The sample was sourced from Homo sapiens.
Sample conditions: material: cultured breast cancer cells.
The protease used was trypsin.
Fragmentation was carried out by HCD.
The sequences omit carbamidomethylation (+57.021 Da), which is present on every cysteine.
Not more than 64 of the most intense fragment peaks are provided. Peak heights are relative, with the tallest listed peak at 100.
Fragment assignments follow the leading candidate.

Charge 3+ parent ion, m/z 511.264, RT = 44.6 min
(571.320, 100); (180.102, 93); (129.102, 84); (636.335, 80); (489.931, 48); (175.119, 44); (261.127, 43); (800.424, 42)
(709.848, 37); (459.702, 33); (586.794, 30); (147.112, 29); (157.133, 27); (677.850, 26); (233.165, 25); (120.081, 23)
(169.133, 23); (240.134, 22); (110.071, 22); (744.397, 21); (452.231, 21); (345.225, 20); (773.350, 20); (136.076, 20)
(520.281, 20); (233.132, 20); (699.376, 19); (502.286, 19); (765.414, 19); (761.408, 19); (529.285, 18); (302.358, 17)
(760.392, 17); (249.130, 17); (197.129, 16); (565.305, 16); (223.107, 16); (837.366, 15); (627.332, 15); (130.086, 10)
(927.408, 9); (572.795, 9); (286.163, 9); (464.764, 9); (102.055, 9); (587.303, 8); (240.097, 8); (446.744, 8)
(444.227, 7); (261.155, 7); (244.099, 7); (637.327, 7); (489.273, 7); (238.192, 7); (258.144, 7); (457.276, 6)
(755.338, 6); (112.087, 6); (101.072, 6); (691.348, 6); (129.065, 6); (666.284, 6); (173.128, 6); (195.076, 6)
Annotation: 571.320 is y5, 636.335 is y11++, 489.931 is parent-CH4SO+++, 175.119 is y1, 261.127 is b2, 800.424 is y7, 709.848 is y12++, 586.794 is y10++, 677.850 is y12-CH4SO++, 345.225 is y3, 520.281 is y9-H2O++, 233.132 is a2, 699.376 is y6, 529.285 is y9++, 197.129 is b2-CH4SO, 627.332 is y11-H2O++, 286.163 is y5++, 464.764 is y8++, 102.055 is imm(E), 112.087 is imm(R-NH3), 101.072 is imm(Q)
Matches:
1. LM[+15.9949]VDEKTQPEGLR | confident, 99%
Mods: oxidation on M2
Molecular formula: C64H110N18O23S
Explained intensity: 45%
Species: Homo sapiens
Observed mass: 1530.770 Da